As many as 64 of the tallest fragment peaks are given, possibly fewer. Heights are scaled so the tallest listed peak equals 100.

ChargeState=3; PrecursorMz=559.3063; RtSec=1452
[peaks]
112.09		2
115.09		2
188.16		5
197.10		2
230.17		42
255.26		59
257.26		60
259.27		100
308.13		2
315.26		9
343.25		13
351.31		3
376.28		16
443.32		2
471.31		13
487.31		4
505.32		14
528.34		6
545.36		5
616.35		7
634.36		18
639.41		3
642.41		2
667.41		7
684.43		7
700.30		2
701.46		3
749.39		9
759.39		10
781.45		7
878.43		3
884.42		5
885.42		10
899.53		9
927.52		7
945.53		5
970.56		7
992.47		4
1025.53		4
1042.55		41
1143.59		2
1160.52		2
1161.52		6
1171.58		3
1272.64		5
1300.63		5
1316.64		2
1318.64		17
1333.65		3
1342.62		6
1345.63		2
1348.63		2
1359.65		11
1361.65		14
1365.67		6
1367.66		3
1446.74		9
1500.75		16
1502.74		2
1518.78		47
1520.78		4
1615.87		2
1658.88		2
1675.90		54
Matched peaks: 376.28 [y1], 505.32 [y2], 634.36 [y3], 749.39 [y4], 878.43 [y5], 992.47 [y6], 1333.65 [y9], 343.25 [b1], 471.31 [b2], 528.34 [b3], 684.43 [b4], 927.52 [b6], 1042.55 [b7], 1171.58 [b8], 1300.63 [b9], 487.31 [y2-H2O], 616.35 [y3-H2O], 1316.64 [y9-NH3], 667.41 [b4-NH3], 781.45 [b5-NH3], 1025.53 [b7-NH3], 315.26 [a1], 443.32 [a2], 899.53 [a6], 1143.59 [a8], 1272.64 [a9], 1675.90 [prec], 112.09 [imm(R-NH3)], 230.17 [cleaved tag]
Matches:
1) [TMT6plex]-LQGRNEDEEK[TMT6plex], 0.99
Mods: a TMT 6/10/11-plex tag on the N-terminus and a TMT 6/10/11-plex tag on K10; Chemical formula: C64[13C]8H120N18[15N]2O25; Theoretical neutral mass: 1674.8943 Da; Precursor error: +1.7 ppm; Matched intensity: 42%; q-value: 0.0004; Measured neutral mass: 1674.897 Da; Order taken from the database: none

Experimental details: The sample under study is from Lathyrus oleraceus subsp. oleraceus. The sample was digested using trypsin. Tandem mass spectra were obtained on Q Exactive.